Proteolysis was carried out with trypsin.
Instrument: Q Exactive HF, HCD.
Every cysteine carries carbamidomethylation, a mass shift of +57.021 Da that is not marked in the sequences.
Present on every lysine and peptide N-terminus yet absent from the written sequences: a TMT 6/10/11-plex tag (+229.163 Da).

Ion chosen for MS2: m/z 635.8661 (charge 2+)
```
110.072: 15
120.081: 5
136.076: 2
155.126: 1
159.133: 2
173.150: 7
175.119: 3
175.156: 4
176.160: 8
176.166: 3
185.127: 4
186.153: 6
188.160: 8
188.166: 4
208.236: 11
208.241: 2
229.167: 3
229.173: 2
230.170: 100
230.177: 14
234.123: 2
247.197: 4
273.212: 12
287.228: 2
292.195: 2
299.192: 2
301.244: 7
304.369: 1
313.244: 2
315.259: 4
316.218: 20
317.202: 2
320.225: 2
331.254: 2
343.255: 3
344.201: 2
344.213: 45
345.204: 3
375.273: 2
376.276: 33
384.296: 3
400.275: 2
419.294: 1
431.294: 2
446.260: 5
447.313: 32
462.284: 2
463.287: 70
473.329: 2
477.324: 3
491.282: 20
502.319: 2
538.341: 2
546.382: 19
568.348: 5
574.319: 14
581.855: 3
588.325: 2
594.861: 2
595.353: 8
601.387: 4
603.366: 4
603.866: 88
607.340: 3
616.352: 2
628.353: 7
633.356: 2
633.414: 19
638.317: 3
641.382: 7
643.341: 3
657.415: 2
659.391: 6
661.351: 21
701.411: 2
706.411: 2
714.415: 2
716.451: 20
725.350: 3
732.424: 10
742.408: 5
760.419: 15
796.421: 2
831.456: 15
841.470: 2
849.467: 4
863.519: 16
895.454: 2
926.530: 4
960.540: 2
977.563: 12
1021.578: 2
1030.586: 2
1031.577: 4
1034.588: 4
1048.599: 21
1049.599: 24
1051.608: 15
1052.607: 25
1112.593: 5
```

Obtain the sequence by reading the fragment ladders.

Precursor (2+) at m/z 635.8661: neutral mass 1269.718 Da.

y series | from C-terminus | start H2O + H+ (19.018):
y1 376.276: +357.258 = K(+229.16)
y2 447.313: +71.037 = A
y3 546.382: +99.069 = V
y4 633.414: +87.032 = S
Subtracting the last y ion from MH+: 637.31 = an unassigned stretch

b series from the N-terminal end, starting value H+ (1.007):
b1 344.213: +343.206 = N with the terminal +229.16
b2 491.282: +147.069 = F
b3 638.317: +147.035 = M(+15.99)
b4 725.350: +87.033 = S
b6 895.454: +170.104 = a gap, perhaps A + V, or G + L/I
The gap from the last b ion to the whole peptide (MH+, less water) is 357.26, which corresponds to K(+229.16)

For the matched peptide, NFM[+15.9949]SVAK, the calculated mass is 1269.716 Da.

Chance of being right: 99%
Marked peaks: whole tag = 230.170, prec-CH4SO^2 = 603.866, a_2 = 463.287, b_1 = 344.213, y_1 = 376.276, y_2 = 447.313, b_4-CH4SO = 661.351, b_2 = 491.282, a_1 = 316.218, y_5-CH4SO = 716.451, y_4 = 633.414, y_3 = 546.382, y_6-CH4SO = 863.519, b_5-CH4SO = 760.419, b_6-CH4SO = 831.456, b_3-CH4SO = 574.319, imm. F = 120.081, b_4 = 725.350, b_3 = 638.317, b_6 = 895.454